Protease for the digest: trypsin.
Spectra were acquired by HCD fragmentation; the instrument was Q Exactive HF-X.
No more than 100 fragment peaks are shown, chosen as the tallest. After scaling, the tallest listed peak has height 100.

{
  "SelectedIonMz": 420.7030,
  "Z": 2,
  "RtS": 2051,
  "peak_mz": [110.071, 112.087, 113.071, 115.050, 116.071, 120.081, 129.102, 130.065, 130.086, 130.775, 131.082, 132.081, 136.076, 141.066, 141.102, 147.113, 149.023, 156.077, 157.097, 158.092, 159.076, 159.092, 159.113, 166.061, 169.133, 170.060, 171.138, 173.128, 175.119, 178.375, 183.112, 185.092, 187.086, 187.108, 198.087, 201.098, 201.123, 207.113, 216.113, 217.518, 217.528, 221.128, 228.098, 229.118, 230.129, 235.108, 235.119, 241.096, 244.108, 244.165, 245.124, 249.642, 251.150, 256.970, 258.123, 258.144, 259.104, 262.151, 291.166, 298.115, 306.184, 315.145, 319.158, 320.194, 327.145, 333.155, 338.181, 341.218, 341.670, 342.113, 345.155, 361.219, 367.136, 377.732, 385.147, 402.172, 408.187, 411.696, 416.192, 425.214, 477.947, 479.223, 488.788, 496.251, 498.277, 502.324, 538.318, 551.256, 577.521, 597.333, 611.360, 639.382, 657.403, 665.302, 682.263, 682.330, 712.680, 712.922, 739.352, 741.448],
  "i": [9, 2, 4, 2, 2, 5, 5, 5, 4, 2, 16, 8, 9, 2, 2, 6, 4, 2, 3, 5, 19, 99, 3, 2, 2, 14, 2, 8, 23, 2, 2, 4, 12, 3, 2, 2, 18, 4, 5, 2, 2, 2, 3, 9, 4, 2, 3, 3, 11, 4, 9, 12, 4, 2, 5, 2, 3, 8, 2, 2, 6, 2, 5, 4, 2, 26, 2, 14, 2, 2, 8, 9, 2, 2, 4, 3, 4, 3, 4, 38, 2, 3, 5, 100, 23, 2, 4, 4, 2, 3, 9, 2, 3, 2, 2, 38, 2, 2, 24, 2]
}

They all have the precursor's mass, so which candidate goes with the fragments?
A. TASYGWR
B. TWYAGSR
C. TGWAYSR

Which one? C, TGWAYSR.

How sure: confident
Matched peaks:
mz,ion
496.251,y4
159.092,imm W
682.330,y5
425.214,y3
333.155,y5-NH3^2+
739.352,y6
175.119,y1
159.076,b2
131.082,a2
244.108,int. GW
245.124,y2-NH3
136.076,imm Y
262.151,y2
345.155,b3
258.123,int. WA
216.113,int. GW-CO
158.092,y1-NH3
207.113,int. AY-CO
408.187,y3-NH3
230.129,int. WA-CO
416.192,b4
479.223,y4-NH3
411.696,parent-H2O^2+
315.145,int. GWA
341.670,y5^2+
665.302,y5-NH3
141.066,b2-H2O
327.145,b3-H2O
235.108,int. AY
112.087,imm R-NH3